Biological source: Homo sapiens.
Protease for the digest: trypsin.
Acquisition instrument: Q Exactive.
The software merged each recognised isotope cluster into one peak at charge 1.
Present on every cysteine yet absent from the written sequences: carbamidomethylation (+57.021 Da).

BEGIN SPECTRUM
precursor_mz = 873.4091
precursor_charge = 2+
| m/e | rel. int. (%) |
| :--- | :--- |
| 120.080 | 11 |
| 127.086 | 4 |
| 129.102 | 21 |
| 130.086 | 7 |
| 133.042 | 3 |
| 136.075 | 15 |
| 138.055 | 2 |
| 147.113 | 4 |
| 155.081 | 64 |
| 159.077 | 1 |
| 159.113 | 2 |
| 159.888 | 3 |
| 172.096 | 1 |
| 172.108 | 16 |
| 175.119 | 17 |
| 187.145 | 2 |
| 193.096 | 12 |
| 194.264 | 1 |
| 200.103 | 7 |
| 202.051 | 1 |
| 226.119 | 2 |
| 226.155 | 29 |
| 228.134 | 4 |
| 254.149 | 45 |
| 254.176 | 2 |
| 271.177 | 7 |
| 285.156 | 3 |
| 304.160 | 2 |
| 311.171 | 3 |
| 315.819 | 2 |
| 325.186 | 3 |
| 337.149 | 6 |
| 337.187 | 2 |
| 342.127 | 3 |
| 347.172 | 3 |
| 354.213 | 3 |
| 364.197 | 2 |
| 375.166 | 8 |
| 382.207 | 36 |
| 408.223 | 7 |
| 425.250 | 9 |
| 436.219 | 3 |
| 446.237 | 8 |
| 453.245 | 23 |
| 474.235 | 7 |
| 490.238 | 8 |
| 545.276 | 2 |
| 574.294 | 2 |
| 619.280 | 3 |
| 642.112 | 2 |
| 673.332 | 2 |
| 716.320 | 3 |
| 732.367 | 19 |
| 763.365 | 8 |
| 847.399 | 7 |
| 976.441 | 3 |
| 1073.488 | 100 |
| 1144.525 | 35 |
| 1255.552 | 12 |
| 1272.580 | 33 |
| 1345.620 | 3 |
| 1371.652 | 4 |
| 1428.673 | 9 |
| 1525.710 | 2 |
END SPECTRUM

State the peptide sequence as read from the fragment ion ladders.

With m/z 873.4091 and charge 2+, the precursor has a neutral mass of 1744.804 Da.

y series from the C-terminal end, starting value H2O + H+ (19.018):
y1 175.119: +156.101 = R
y2 304.160: +129.041 = E
y3 490.238: +186.078 = W
y4 619.280: +129.042 = E
y5 732.367: +113.087 = L/I
y6 847.399: +115.032 = D
y7 976.441: +129.042 = E
y8 1073.488: +97.047 = P
y9 1144.525: +71.037 = A
y10 1272.580: +128.055 = Q
y11 1371.652: +99.072 = V
y12 1428.673: +57.021 = G
y13 1525.710: +97.037 = P
From the last y ion to the whole peptide (MH+): 220.10 = a gap that could be G + Y

b fragments, read from the N-terminus, starting with one proton (1.007):
b? 375.166: +374.159 = residues not identified by this step
b? 474.235: +99.069 = V
b? 673.332: +199.097 = a gap that could be A + Q

Combined: [220.10]PGVQAPEDLEWER. These steps give only the mass of each gap. L = Leu or Ile.

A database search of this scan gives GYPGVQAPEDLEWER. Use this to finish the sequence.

Gap 220.10 -> GY (220.085)
The peptide's calculated mass is 1744.806 Da.

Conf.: 99%
Assigned peaks:
175.119 → y1
304.160 → y2
490.238 → y3
619.280 → y4
732.367 → y5
847.399 → y6
976.441 → y7
1073.488 → y8
1144.525 → y9
1272.580 → y10
1371.652 → y11
1428.673 → y12
1525.710 → y13
763.365 → y13^2
375.166 → b4
474.235 → b5
673.332 → b7
1255.552 → y10-17
193.096 → a2
347.172 → a4
446.237 → a5
127.086 → internal PG-28
155.081 → internal PG
172.108 → internal QA-28
200.103 → internal QA
228.134 → internal VQ
254.149 → internal PGV
285.156 → internal GVQ
342.127 → internal PED
382.207 → internal PGVQ
453.245 → internal PGVQA
136.075 → Imm-Y